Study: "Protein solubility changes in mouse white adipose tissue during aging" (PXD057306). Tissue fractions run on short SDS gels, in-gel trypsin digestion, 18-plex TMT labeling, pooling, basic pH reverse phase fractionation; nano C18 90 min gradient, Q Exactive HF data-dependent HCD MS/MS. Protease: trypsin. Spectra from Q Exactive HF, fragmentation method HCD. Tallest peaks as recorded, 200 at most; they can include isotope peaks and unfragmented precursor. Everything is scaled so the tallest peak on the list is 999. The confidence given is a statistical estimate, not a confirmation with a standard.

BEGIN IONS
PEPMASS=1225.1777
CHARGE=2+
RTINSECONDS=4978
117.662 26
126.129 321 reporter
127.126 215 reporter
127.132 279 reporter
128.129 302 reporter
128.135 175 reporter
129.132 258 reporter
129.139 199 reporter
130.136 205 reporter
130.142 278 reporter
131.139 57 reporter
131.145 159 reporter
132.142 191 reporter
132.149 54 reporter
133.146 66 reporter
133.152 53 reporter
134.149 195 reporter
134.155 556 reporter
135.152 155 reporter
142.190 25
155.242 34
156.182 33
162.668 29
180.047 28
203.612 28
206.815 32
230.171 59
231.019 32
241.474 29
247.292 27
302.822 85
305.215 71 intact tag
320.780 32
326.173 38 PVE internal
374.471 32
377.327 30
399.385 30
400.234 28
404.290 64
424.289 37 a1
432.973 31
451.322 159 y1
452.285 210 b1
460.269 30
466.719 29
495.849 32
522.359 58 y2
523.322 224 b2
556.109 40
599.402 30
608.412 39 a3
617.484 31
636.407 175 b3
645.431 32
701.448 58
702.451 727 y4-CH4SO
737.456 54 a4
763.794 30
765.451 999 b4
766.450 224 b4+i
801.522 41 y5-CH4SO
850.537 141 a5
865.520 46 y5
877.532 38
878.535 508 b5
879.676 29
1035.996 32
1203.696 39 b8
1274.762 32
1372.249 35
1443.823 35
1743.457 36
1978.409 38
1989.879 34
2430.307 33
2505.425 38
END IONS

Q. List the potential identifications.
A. [TMTpro]-FALEIPVEFSM[Oxidation]VPM[Oxidation]AK[TMTpro]
Conf.: firm, 99%

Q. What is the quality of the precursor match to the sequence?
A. From the calculated m/z, 1225.1720, an error of +4.7 ppm follows.

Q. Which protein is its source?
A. Murinoglobulin-1 (Mug1, P28665), residues 516 to 531.

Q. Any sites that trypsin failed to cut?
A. It has none.

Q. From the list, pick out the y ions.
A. y1, y2 and y5.